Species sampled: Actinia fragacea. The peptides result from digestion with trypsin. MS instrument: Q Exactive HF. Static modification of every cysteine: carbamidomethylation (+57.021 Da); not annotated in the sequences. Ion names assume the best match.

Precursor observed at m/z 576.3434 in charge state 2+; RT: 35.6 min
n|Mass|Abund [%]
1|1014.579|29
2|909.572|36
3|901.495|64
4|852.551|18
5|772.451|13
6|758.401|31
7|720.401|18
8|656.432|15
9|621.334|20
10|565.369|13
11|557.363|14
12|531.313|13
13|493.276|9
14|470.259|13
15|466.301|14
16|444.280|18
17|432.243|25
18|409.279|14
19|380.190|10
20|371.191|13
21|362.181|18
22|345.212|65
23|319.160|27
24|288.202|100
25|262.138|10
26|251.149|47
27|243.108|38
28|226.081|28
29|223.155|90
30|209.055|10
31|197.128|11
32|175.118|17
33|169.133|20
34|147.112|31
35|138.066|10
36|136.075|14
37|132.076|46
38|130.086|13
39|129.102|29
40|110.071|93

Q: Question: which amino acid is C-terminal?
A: Lysine [K].

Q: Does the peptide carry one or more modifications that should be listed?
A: None.

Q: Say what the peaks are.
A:
  147.112 y1 +K
  345.212 y3 +PT
  444.280 y4 +V
  557.363 y5 +I
  656.432 y6 +V
  852.551 y8 +PV
  909.572 y9 +G
  243.108 b2 +NQ
  129.102 y1-H2O
  130.086 y1-NH3
  226.081 b2-NH3
  409.279 internal-PVVI

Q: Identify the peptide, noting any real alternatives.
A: NQGPVVIVPTK, probability 99%
Another precursor seems to contribute: HIEIQVLGDK, 2+, precursor 576.33. Ions: b2 251.149, y2 262.138, y3 319.160, b3 380.190, y4 432.243, b4 493.276, y5 531.313, b5 621.334, b6 720.401, y7 772.451, y8 901.495, y9 1014.579